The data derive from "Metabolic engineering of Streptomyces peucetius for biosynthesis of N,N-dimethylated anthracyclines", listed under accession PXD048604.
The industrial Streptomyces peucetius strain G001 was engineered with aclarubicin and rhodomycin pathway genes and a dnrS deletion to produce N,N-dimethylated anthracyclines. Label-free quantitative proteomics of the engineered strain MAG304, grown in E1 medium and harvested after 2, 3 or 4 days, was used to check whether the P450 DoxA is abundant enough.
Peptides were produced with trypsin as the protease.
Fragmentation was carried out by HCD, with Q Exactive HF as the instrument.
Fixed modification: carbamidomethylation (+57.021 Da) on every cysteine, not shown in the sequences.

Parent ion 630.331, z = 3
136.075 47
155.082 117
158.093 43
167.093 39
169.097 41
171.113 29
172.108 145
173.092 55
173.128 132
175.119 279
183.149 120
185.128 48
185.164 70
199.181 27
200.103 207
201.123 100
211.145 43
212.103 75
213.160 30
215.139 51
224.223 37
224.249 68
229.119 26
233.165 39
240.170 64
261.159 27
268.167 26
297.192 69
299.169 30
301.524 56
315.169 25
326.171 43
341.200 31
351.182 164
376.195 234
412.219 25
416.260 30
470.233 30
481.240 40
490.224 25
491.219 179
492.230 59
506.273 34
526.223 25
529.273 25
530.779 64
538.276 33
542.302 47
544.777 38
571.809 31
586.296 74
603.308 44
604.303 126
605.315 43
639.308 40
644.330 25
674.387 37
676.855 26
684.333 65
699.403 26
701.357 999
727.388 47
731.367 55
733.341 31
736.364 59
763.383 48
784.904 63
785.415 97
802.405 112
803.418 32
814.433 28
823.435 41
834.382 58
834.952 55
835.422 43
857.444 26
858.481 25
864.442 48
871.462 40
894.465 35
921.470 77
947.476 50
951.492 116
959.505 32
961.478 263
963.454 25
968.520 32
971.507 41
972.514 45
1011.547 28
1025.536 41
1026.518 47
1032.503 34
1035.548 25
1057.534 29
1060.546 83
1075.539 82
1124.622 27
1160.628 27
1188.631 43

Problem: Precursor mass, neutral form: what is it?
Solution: Applying (m/z − 1.00728) × 3 yields 1887.971 Da.

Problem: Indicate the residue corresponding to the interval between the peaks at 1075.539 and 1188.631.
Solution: The residue matching the gap of 113.092 is leucine or isoleucine (L/I), residue mass 113.084.

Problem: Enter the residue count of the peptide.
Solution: 18 residues in total.

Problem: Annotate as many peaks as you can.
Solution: 155.08 internal-GP | 158.09 y1-NH3 | 171.11 internal-GI | 173.09 internal-AT | 175.12 y1 | 183.15 internal-IP-CO | 201.12 internal-LD-CO | 211.15 internal-IP | 212.10 internal-GPG | 215.14 internal-TL | 229.12 internal-LD | 268.17 internal-PGI | 326.17 internal-PLD | 351.18 y6++ | 376.20 y3 | 491.22 y4 | 529.27 b11-H2O++ | 538.28 b11++ | 586.30 y5-H2O | 604.30 y5 | 684.33 y6-NH3 | 699.40 b7-H2O | 701.36 y6 | 814.43 y7 | 864.44 b8 | 871.46 y8 | 921.47 b9 | 951.49 y9-NH3 | 968.52 y9 | 1011.55 b11-CH4SO | 1025.54 y10 | 1057.53 b11-H2O | 1075.54 b11 | 1124.62 b12-CH4SO | 1160.63 a12 | 1188.63 b12

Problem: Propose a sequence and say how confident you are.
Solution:
  KATLTTTM(+15.99)GPGIPLDSNR	very strong

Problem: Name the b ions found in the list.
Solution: b8, b9, b11 and b12.